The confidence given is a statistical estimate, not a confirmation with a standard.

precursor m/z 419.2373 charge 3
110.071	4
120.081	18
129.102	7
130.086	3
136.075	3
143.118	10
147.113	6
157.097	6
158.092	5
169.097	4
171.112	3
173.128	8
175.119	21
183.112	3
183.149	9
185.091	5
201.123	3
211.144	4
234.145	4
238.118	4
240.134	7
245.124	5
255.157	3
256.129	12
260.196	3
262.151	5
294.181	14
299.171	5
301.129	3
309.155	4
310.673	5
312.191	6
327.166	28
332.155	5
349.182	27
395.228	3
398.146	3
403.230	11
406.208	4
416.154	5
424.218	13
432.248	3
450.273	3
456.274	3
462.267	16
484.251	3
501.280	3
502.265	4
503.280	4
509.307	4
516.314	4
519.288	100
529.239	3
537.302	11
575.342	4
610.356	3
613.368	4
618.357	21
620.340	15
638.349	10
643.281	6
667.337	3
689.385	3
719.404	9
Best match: SPAAPITVGLSSR, probability 0.99
Chemical formula: C54H94N16O18
Calculated monoisotopic mass: 1254.6932 Da
Mass error: -2.5 ppm
Explained intensity: 78%
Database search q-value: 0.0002
Protein: Outer membrane protein (PBR_0332, D8DXY3)
Residues: 873-885
Taxon: Segatella baroniae
Neutral mass: 1254.690 Da
Fragment assignments:
519.288 → y5
327.166 → b4
349.182 → y3
618.357 → y6
175.119 → y1
462.267 → y4
620.340 → b7-H2O
294.181 → internal-PIT-H2O
424.218 → b5
256.129 → b3
537.302 → b6
143.118 → internal-GL-CO
638.349 → b7
183.149 → internal-PI-CO
719.404 → y7
173.128 → internal-TV-CO
240.134 → internal-PAA
312.191 → internal-PIT
157.097 → a2
332.155 → y3-NH3
185.091 → b2
299.171 → a4
245.124 → y2-NH3
158.092 → y1-NH3
262.151 → y2
238.118 → b3-H2O
502.265 → y5-NH3
211.144 → internal-PI
169.097 → internal-PA
309.155 → b4-H2O
509.307 → a6
406.208 → b5-H2O
501.280 → y5-H2O
171.112 → internal-GL
183.112 → internal-TV-H2O
450.273 → internal-PAAPI
201.123 → internal-TV
456.274 → y9-H2O++
610.356 → a7
Another precursor seems to contribute: HYDINPIIDR, 3+, precursor 419.22. Ions: b2 301.129, y3 403.230, b3 416.154, y4 516.314, b4 529.239, y5 613.368, b5 643.281

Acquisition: Derived from Segatella baroniae B14. The proteins had been digested by trypsin. Acquisition: HCD on Q Exactive HF.